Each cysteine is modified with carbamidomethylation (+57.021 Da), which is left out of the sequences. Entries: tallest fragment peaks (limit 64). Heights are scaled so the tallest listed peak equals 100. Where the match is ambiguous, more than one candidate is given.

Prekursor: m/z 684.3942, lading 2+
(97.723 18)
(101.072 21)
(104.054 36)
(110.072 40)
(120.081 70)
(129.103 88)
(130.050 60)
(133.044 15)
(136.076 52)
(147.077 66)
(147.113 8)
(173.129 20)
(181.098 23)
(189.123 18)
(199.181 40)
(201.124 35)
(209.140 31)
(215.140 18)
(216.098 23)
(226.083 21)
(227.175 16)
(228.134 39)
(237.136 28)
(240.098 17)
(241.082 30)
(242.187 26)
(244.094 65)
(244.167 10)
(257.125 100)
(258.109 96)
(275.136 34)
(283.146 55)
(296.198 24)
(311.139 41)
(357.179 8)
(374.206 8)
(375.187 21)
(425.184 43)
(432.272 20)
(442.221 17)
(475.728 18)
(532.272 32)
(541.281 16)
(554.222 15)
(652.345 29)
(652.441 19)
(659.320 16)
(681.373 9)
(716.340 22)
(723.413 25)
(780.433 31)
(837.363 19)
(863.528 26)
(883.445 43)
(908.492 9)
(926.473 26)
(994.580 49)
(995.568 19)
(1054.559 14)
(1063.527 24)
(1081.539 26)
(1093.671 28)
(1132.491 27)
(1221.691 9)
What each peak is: y1 +Q at 147.077 | y2 +Q at 275.136 | y3 +V at 374.206 | y6 +PGM at 659.320 | y7 +G at 716.340 | y9 +PI at 926.473 | y10 +K at 1054.559 | b2 +VT at 201.124 | b6 at 652.441 | b9 +GPG at 863.528 | b9^2 at 432.272 | b10 +M at 994.580 | b12 +VQ at 1221.691 | y1-17 at 130.050 | y2-18 at 257.125 | y2-17 at 258.109 | y3-17 at 357.179 | b3-18 at 296.198 | a2 at 173.129 | immonium Q at 101.072 | immonium M at 104.054
Best match: VTIKPIGPGMVQQ [99%]
PTMs: none; Error: +7.0 ppm; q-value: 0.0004; Source protein: Uncharacterized protein (NEMVEDRAFT_v1g118966, A7SHV1); Protein positions: 165-177; Neutral mass: 1366.774 Da; Specificity: one end was not made by the enzyme

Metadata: Organism: Nematostella vectensis. The study asks how abiotic stress affects venom (toxin) production in the sea anemone Nematostella vectensis from populations along a latitudinal cline. For proteomics, female polyps from a Massachusetts and a North Carolina population were exposed to a combined stress (heat, salinity, UV) or kept at control conditions, and their proteomes were compared by label-free quantification, with control and stress samples run in pairs and technical triplicates. Recorded for this sample: material: whole polyps (3 females pooled); strain: North Carolina population; treatment: control (20 °C, normal conditions). Protein digestion was performed with trypsin. Acquisition details: instrument Q Exactive, fragmentation HCD.